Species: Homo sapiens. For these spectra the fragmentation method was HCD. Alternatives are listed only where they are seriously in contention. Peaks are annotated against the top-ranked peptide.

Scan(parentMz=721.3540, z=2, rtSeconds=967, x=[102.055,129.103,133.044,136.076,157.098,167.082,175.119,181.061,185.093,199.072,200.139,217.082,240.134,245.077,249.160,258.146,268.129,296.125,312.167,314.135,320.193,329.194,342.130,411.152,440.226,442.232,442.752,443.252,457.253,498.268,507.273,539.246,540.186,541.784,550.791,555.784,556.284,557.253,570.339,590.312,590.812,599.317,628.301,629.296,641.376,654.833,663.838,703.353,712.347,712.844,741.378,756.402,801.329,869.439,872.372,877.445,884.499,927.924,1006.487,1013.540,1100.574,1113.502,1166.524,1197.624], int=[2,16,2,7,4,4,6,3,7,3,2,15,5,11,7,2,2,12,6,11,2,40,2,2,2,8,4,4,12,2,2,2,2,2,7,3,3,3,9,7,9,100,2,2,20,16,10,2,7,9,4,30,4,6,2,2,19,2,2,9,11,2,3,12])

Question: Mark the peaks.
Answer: 175.119 -> y1, 329.194 -> y3, 457.253 -> y4, 570.339 -> y5, 641.376 -> y6, 756.402 -> y7, 884.499 -> y8, 442.752 -> y8++, 1013.540 -> y9, 507.273 -> y9++, 1100.574 -> y10, 550.791 -> y10++, 1197.624 -> y11, 599.317 -> y11++, 663.838 -> y12++, 245.077 -> b2, 342.130 -> b3, 801.329 -> b7, 872.372 -> b8, 1113.502 -> b10, 557.253 -> b10++, 312.167 -> y3-NH3, 440.226 -> y4-NH3, 498.268 -> y9-H2O++, 541.784 -> y10-H2O++, 590.312 -> y11-H2O++, 654.833 -> y12-H2O++, 411.152 -> b4-H2O, 217.082 -> a2, 314.135 -> a3, 712.347 -> parent-H2O++, 712.844 -> parent-NH3++, 157.098 -> internal PS-CO, 167.082 -> internal PS-H2O, 185.093 -> internal PS, 240.134 -> internal EK-H2O, 258.146 -> internal EK, 442.232 -> internal PSEK, 102.055 -> Imm-E, 443.252 -> y8++ 13C, 590.812 -> y11-H2O++ 13C

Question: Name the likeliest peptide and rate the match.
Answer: DEPSEKDALQPGR (prob. 99%)

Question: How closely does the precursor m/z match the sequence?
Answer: Taking 721.3495 as the calculated m/z, the error equals +6.2 ppm.

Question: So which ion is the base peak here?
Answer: mz=599.317; ion=y11++; description=the last 11 residues (PSEKDALQPGR), charge 2+

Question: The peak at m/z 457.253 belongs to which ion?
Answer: The peak at m/z 457.253 comes from y4, that is, the last 4 residues (QPGR), charge 1+.

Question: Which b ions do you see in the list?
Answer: b2, b3, b7, b8 and b10.